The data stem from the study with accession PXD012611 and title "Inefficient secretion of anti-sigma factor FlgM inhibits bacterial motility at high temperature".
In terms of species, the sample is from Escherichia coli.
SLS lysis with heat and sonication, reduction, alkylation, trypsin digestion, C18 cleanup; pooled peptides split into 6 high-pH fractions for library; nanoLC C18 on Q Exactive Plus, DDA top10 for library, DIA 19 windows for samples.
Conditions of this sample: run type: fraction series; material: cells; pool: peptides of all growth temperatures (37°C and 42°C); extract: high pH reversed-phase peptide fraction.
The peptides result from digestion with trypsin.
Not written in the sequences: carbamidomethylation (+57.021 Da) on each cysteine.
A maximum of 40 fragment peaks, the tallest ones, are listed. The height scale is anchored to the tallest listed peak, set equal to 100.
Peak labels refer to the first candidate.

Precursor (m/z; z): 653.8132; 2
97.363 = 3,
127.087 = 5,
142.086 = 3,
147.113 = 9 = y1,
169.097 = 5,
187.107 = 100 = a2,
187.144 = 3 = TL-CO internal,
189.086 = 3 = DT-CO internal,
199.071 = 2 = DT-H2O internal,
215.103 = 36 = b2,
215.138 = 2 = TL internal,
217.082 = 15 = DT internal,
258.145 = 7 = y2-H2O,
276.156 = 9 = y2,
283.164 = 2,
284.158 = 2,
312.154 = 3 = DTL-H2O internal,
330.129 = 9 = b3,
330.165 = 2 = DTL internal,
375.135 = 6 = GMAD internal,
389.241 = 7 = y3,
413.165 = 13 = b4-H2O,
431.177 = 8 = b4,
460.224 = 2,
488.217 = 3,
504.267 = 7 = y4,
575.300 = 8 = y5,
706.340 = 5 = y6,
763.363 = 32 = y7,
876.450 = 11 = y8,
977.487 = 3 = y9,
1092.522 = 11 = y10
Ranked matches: {"DVDTLGMADIEK": "very strong, 99%"}
Formula: C54H91N13O22S
Calculated monoisotopic mass: 1305.6122 Da
Mass error: -0.3 ppm
Intensity explained: 92%
Backbone bonds with an ion: 10 of 11
Organism: Escherichia coli